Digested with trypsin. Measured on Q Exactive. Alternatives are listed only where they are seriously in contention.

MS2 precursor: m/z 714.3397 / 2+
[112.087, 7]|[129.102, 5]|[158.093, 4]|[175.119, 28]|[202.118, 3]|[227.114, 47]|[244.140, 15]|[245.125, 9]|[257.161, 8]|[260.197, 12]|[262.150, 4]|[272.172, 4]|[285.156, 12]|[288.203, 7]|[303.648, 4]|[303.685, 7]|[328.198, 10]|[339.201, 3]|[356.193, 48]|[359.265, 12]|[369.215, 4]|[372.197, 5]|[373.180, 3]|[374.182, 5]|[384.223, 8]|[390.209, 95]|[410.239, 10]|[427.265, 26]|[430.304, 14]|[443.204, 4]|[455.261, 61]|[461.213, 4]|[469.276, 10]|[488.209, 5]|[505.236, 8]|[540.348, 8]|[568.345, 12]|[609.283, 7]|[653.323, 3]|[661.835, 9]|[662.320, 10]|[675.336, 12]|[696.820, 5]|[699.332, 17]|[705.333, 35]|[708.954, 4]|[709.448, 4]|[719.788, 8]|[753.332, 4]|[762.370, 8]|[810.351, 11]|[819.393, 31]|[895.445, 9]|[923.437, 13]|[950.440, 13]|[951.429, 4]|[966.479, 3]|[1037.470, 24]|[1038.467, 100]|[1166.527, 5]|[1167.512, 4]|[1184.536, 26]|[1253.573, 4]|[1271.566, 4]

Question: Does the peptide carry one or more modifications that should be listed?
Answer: No modification to report.

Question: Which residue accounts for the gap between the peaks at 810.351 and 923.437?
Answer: The gap comes to 113.086. The residue that fits is leucine or isoleucine (L/I), residue mass 113.084.

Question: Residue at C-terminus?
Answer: That is arginine (R).

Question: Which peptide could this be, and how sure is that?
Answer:
- SRFSMGSGIDQSR, probability 0.99

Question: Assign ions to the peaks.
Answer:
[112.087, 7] immonium R-NH3|[129.102, 5] unassigned|[158.093, 4] y1-NH3+|[175.119, 28] y1+|[202.118, 3] unassigned|[227.114, 47] b2-NH3+|[244.140, 15] b2+|[245.125, 9] y2-NH3+|[257.161, 8] unassigned|[260.197, 12] unassigned|[262.150, 4] y2+|[272.172, 4] unassigned|[285.156, 12] unassigned|[288.203, 7] unassigned|[303.648, 4] unassigned|[303.685, 7] unassigned|[328.198, 10] unassigned|[339.201, 3] unassigned|[356.193, 48] unassigned|[359.265, 12] unassigned|[369.215, 4] unassigned|[372.197, 5] y3-H2O+|[373.180, 3] y3-NH3+|[374.182, 5] b3-NH3+|[384.223, 8] unassigned|[390.209, 95] y3+|[410.239, 10] unassigned|[427.265, 26] unassigned|[430.304, 14] unassigned|[443.204, 4] unassigned|[455.261, 61] unassigned|[461.213, 4] b4-NH3+|[469.276, 10] unassigned|[488.209, 5] y4-NH3+|[505.236, 8] y4+|[540.348, 8] unassigned|[568.345, 12] unassigned|[609.283, 7] b5+|[653.323, 3] unassigned|[661.835, 9] unassigned|[662.320, 10] unassigned|[675.336, 12] y6+|[696.820, 5] unassigned|[699.332, 17] unassigned|[705.333, 35] parent-H2O++|[708.954, 4] unassigned|[709.448, 4] unassigned|[719.788, 8] unassigned|[753.332, 4] b7+|[762.370, 8] y7+|[810.351, 11] b8+|[819.393, 31] y8+|[895.445, 9] a9+|[923.437, 13] b9+|[950.440, 13] y9+|[951.429, 4] unassigned|[966.479, 3] unassigned|[1037.470, 24] y10+|[1038.467, 100] b10+|[1166.527, 5] b11+|[1167.512, 4] y11-NH3+|[1184.536, 26] y11+|[1253.573, 4] unassigned|[1271.566, 4] unassigned

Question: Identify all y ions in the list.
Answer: y1, y2, y3, y4, y6, y7, y8, y9, y10 and y11.